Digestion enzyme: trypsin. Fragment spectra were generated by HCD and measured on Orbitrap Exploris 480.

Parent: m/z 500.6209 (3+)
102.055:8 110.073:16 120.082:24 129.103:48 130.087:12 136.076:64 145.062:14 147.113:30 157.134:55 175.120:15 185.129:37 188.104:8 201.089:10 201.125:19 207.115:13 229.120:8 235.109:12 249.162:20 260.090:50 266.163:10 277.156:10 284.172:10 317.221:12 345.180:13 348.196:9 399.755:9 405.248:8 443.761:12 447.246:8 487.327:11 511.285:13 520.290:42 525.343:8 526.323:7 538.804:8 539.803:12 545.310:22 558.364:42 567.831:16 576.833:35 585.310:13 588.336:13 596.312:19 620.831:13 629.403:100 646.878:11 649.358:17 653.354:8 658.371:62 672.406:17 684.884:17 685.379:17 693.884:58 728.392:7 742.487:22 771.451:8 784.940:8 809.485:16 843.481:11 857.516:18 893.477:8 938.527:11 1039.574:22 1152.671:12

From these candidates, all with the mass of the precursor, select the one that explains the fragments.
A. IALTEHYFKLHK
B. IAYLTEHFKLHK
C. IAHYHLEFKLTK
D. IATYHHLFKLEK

Option B.

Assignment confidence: 0.99
Assignments: 136.076 Y immonium; 658.371 y10^2+; 693.884 y11^2+; 157.134 a2; 129.103 y1-H2O; 520.290 y8^2+; 185.129 b2; 576.833 y9^2+; 147.113 y1; 120.082 F immonium; 1039.574 y8; 249.162 int YL-CO; 685.379 y11-NH3^2+; 684.884 y11-H2O^2+; 649.358 y10-H2O^2+; 567.831 y9-H2O^2+; 809.485 y6; 110.073 H immonium; 207.115 int AY-CO; 511.285 y8-H2O^2+; 130.087 y1-NH3; 235.109 int AY; 1152.671 y9; 938.527 y7; 277.156 int YL; 284.172 y2; 266.163 y2-H2O; 348.196 b3; 405.248 y6^2+; 525.343 y4; 102.055 E immonium
Looks chimeric with: SGDIAAAVGLK (2+, m/z 501.29): 145.062 b2; 260.090 b3; 317.221 y3; 487.327 y5; 558.364 y6; 629.403 y7; 742.487 y8; 857.516 y9